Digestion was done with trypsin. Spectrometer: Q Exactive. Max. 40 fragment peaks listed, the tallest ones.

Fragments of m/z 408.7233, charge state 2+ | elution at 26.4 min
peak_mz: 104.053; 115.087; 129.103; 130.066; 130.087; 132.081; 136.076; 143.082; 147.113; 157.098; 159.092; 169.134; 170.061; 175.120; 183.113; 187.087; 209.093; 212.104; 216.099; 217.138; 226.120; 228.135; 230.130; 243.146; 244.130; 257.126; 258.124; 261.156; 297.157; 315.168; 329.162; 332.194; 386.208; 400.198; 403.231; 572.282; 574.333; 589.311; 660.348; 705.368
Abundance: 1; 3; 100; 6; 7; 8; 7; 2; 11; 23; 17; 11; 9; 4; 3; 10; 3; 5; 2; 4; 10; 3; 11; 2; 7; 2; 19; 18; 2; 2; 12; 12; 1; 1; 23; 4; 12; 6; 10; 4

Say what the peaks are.
147.113: y1
261.156: y2
332.194: y3
403.231: y4
589.311: y5
660.348: y6
157.098: b2
228.135: b3
130.087: y1-NH3
243.146: y2-H2O
244.130: y2-NH3
315.168: y3-NH3
386.208: y4-NH3
572.282: y5-NH3
129.103: a2
115.087: AA-CO internal
143.082: AA internal
230.130: AW-CO internal
257.126: AAN internal
258.124: AW internal
329.162: AWA internal
400.198: AWAA internal
159.092: immonium W

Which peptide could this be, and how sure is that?
GVAWAANK
How sure: 99%

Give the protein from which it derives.
Diaminopropionate ammonia-lyase (HMPREF9195_01607, A0AA87TG86, Treponema medium), residues 128 to 135.

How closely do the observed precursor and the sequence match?
m/z (calc) = 408.7218; error = +3.7 ppm.